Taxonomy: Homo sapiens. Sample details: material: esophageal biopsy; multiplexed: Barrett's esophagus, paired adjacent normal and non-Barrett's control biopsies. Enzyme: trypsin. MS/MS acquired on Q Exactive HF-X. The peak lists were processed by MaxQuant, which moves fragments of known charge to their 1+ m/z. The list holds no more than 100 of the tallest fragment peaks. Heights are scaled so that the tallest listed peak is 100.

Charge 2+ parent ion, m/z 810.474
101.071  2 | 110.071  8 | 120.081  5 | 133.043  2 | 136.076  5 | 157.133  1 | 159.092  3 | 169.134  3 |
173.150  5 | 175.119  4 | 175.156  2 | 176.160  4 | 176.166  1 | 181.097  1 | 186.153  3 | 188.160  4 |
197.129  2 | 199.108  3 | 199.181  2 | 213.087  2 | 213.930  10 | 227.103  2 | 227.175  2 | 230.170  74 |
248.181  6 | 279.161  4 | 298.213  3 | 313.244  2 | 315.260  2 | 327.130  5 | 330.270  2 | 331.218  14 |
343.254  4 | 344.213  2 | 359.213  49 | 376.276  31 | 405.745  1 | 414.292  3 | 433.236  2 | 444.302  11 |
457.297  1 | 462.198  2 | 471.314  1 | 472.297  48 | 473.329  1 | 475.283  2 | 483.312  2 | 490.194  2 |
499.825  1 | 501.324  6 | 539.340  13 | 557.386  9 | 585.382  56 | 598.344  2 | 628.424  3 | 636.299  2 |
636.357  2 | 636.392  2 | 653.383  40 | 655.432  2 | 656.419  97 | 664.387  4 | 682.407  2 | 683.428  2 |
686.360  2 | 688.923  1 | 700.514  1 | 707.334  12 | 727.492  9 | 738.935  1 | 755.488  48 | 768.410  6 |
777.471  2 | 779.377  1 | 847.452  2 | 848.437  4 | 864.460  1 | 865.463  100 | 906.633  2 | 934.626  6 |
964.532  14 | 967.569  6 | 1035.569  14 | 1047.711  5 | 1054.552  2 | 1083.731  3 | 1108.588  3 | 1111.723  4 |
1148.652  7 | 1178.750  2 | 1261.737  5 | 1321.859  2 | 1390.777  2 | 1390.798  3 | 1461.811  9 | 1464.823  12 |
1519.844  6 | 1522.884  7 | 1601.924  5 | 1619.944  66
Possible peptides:
  [TMT6plex]-ELLAVPDNYK[TMT6plex]: very high
Elemental formula: C69[13C]8H124N14[15N]2O21; Monoisotopic mass: 1618.9336 Da; Share of listed intensity explained: 78%; Cleavages seen: 9 of 9; Source protein: Phosphoserine aminotransferase (PSAT1, Q9Y617); Protein's organism: Homo sapiens; Precursor neutral mass: 1618.933 Da
Assignments: 136.076 imm(Y); 169.134 int. VP-CO; 197.129 int. VP; 199.181 int. LL-CO; 213.087 int. PD; 227.175 int. LL; 230.170 cleaved tag; 298.213 int. LLA; 327.130 int. PDN; 331.218 a1; 359.213 b1; 376.276 y1; 433.236 y5++; 444.302 a2; 472.297 b2; 490.194 int. PDNY; 539.340 y2; 557.386 a3; 585.382 b3; 628.424 a4; 636.357 y3-NH3; 653.383 y3; 656.419 b4; 727.492 a5; 755.488 b5; 768.410 y4; 847.452 y5-H2O; 848.437 y5-NH3; 865.463 y5; 964.532 y6; 967.569 b7; 1035.569 y7; 1148.652 y8; 1261.737 y9; 1619.944 prec